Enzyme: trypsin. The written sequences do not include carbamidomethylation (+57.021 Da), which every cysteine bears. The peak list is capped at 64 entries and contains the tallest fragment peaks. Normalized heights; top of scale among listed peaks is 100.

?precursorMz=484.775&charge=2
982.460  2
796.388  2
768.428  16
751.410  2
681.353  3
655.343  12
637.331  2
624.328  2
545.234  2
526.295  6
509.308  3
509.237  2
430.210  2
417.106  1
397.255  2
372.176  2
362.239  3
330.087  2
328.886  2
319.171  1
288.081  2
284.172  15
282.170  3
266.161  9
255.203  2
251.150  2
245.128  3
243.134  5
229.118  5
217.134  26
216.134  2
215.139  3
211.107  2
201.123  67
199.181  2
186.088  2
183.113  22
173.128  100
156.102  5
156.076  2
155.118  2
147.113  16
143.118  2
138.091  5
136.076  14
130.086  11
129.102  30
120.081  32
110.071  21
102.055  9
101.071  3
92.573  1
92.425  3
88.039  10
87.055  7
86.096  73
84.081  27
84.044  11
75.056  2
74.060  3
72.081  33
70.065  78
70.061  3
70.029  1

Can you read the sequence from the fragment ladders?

The precursor m/z of 484.775 at charge 2+ translates to a neutral mass of 967.535 Da.

Reading from the C-terminal end, the y series starts at water plus a proton (19.018):
y1 147.113: +128.095 = K
y2 284.172: +137.059 = H
y3 397.255: +113.083 = L/I
y4 526.295: +129.040 = E
y5 655.343: +129.048 = E
y6 768.428: +113.085 = L/I
Interval from the last y ion to the full peptide (MH+): 200.11 = a gap that fits L/I + S, or T + V (order open)

Reading, N- to C-terminus: [200.11 Da]LEELHK (unresolved stretches are given as masses). Mass does not tell L from I, so L stands for either.

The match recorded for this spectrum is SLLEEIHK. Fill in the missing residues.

The gap of 200.11 is SL, calculated 200.116.
Peptide mass: 967.534 Da (calculated).

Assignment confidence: confident, 99%
Interpreted peaks:
173.13,a2+
86.10,immonium L/I
201.12,b2+
129.10,y1-H2O+
84.08,immonium K-NH3
183.11,b2-H2O+
110.07,immonium H
768.43,y6+
147.11,y1+
284.17,y2+
655.34,y5+
130.09,y1-NH3+
84.04,immonium E-H2O
102.06,immonium E
266.16,y2-H2O+
526.30,y4+
243.13,int(LE)
215.14,int(LE-CO)
251.15,int(IH)
637.33,y5-H2O+
397.26,y3+
509.24,int(EEIH)
372.18,int(LEE)
319.17,y5-H2O++
Probable co-eluting peptide: EVPFGQDGDFSKK (3+, m/z 485.24): b2+ 229.12, y3+ 362.24, y4+ 509.31, y6+ 681.35, y7+ 796.39